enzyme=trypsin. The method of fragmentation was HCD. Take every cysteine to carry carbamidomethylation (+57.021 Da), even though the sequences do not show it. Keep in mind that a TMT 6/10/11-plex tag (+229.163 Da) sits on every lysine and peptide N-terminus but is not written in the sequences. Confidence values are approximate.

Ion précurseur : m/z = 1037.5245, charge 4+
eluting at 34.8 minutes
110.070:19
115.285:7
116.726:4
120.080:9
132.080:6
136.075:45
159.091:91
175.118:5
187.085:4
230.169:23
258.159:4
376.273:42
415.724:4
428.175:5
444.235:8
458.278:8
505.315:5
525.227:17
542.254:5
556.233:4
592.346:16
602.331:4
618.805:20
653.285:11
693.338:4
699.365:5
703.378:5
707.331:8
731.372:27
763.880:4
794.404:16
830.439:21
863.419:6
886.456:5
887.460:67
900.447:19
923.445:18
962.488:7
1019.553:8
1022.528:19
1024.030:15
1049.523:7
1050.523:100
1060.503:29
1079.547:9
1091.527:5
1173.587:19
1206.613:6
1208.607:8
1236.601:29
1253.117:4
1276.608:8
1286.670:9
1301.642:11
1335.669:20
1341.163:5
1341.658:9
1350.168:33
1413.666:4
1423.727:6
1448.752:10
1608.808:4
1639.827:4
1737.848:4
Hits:
1) LDGSEVGYWVLPPSQDQPLVEANHLLHESDTDK - firm, 99%
Mods: only the fixed ones | Formula: C179[13C]8H286N44[15N]2O60 | Calculated monoisotopic mass: 4146.0951 Da | Precursor mass error: -6.3 ppm | Observed mass: 4146.069 Da
Peak labels: 376.27 -> y1 +K; 592.35 -> y3 +TD; 794.40 -> y5 +SD; 923.45 -> y6 +E; 1060.50 -> y7 +H; 1173.59 -> y8 +L; 1286.67 -> y9 +L; 1423.73 -> y10 +H; 1608.81 -> y12 +AN; 1737.85 -> y13 +E; 1024.03 -> y16^2+ +PLV; 1253.12 -> y20^2+; 1301.64 -> y21^2+ +P; 1350.17 -> y22^2+ +P; 900.45 -> y22^3+; 458.28 -> b2 +LD; 602.33 -> b4 +GS; 731.37 -> b5 +E; 830.44 -> b6 +V; 887.46 -> b7 +G; 1050.52 -> b8 +Y; 1236.60 -> b9 +W; 1335.67 -> b10 +V; 1448.75 -> b11 +L; 1079.55 -> y17-17^2+; 1341.16 -> y22-18^2+; 1341.66 -> y22-17^2+; 703.38 -> a5; 1022.53 -> a8; 1208.61 -> a9; 428.18 -> internal PSQD; 525.23 -> internal PPSQD; 556.23 -> internal PSQDQ; 653.29 -> internal PPSQDQ; 110.07 -> imm. H; 136.08 -> imm. Y; 159.09 -> imm. W; 230.17 -> intact tag